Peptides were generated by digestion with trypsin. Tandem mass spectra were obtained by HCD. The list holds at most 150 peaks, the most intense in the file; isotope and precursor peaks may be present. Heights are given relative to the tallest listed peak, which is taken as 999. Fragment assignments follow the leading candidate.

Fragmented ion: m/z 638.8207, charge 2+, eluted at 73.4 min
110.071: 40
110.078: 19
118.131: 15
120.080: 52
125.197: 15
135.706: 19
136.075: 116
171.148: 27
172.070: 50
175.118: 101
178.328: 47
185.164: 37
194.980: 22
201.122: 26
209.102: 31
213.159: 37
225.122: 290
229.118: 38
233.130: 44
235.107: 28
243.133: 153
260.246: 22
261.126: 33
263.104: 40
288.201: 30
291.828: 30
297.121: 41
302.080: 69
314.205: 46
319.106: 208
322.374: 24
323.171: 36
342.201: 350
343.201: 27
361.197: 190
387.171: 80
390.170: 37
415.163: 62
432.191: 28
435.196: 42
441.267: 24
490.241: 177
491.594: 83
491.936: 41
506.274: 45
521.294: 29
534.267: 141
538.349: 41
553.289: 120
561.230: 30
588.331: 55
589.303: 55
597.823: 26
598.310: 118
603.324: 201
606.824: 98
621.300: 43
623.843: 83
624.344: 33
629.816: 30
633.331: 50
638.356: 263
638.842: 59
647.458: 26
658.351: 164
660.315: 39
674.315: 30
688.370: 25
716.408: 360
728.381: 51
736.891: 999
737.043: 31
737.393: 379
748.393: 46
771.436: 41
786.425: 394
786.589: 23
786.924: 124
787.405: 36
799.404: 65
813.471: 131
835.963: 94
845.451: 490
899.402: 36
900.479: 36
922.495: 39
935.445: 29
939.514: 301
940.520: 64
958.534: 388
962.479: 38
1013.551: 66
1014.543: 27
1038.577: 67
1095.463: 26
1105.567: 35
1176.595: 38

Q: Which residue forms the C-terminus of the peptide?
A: Arginine, i.e. R.

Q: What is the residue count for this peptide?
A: It contains 10 residues.

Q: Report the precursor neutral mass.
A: From (m/z − 1.00728) × 2 we get 1275.627 Da.

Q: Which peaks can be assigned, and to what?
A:
mz,ion
175.118,y1 +R
361.197,y2 +W
490.241,y3 +E
603.324,y4 +L
716.408,y5 +L
845.451,y6 +E
958.534,y7 +L
1105.567,y8 +M(ox)
553.289,y8++
172.070,b2 +GN
319.106,b3 +M(ox)
432.191,b4 +L
561.230,b5 +E
674.315,b6 +L
787.405,b7 +L
302.080,b3-NH3
415.163,b4-NH3
606.824,precursor-CH4SO++
629.816,precursor-H2O++
390.170,M(ox)LE internal

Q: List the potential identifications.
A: GNM(ox)LELLEWR (0.99)

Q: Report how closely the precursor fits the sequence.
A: Computed m/z 638.8214, giving -1.0 ppm error.

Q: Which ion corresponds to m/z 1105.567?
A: The ion at m/z 1105.567 is y8, corresponding to the last 8 residues (MLELLEWR), charge 1+.